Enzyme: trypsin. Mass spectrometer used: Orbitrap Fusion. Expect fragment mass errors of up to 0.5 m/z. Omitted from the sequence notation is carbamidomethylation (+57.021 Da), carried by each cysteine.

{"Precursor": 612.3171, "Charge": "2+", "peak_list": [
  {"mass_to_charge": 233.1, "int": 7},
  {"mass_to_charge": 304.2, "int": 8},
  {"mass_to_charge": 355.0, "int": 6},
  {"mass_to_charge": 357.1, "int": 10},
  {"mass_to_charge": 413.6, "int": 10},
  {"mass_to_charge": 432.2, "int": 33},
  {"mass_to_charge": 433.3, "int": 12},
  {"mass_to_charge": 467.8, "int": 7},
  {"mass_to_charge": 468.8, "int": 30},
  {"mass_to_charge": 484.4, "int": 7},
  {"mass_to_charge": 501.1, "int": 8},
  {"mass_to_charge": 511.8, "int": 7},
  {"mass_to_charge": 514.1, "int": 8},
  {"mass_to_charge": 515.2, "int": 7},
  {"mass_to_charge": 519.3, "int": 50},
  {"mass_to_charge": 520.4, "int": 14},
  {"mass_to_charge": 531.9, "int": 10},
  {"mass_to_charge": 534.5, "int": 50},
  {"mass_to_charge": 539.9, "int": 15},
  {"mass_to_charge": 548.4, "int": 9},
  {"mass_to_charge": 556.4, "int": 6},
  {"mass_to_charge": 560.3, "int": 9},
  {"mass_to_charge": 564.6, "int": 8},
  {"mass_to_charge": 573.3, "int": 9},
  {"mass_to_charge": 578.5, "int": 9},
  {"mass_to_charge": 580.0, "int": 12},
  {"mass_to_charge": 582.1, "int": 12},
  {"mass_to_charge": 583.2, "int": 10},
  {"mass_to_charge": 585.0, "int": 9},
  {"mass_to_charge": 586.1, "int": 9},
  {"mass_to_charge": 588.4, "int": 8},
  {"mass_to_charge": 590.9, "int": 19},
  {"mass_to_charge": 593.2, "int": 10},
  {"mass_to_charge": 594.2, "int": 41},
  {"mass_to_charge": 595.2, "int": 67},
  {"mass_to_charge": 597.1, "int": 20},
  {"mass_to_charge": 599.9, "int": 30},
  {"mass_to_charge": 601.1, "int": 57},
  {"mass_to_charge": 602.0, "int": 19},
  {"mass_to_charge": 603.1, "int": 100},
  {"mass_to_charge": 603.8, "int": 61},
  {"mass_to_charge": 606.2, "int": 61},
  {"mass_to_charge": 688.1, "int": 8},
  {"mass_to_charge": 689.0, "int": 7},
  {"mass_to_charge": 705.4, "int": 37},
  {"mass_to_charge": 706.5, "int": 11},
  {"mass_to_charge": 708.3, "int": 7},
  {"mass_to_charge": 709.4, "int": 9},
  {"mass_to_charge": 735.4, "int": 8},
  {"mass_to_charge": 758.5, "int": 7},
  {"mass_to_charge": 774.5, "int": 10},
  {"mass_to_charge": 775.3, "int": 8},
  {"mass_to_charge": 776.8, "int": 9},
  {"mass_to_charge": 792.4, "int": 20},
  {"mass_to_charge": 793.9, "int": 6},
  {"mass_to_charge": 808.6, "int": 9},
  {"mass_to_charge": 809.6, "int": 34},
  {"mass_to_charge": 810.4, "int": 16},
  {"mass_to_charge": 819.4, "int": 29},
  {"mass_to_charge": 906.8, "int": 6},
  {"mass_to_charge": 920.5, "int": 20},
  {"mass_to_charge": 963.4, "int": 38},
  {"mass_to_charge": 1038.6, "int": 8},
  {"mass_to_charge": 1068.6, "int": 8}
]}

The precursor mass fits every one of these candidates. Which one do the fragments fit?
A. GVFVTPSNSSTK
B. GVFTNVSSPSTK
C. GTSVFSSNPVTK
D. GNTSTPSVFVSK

B; GVFTNVSSPSTK.

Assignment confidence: very strong
Marked peaks: 304.2 -> b3 | 432.2 -> y4 | 433.3 -> y4 iso1 | 519.3 -> y5 or b5 | 534.5 -> y10++ | 588.4 -> y6-H2O | 603.1 -> prec-H2O++ | 606.2 -> y6 | 705.4 -> y7 | 706.5 -> y7 iso1 | 774.5 -> b8-H2O | 792.4 -> b8 | 819.4 -> y8 | 920.5 -> y9